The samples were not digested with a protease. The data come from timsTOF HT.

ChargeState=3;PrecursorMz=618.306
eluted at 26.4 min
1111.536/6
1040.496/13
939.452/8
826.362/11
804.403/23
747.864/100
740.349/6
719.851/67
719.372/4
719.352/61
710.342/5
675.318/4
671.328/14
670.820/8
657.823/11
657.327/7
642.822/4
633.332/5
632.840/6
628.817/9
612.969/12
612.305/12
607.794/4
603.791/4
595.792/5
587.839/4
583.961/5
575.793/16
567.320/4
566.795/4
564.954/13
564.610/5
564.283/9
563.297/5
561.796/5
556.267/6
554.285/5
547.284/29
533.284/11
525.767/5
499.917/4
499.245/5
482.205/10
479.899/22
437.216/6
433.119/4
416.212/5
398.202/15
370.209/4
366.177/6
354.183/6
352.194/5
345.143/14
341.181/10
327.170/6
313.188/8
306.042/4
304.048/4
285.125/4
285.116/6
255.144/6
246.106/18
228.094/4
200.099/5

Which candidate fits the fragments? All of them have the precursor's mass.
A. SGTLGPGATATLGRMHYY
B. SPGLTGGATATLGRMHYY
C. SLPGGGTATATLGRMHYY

It is A, SGTLGPGATATLGRMHYY.

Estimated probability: 99%
Assigned peaks:
345.143: y2+ +YY
482.205: y3+ +H
826.362: y6+ +GRM
939.452: y7+ +L
1040.496: y8+ +T
1111.536: y9+ +A
556.267: y9++
670.820: y12++ +GAT
719.352: y13++ +P
747.864: y14++ +G
804.403: y15++ +L
246.106: b3+ +SGT
416.212: b5+ +LG
710.342: y13-H2O++
228.094: b3-H2O+
341.181: b4-H2O+
398.202: b5-H2O+
612.305: prec-H2O+++
719.851: y13++ iso1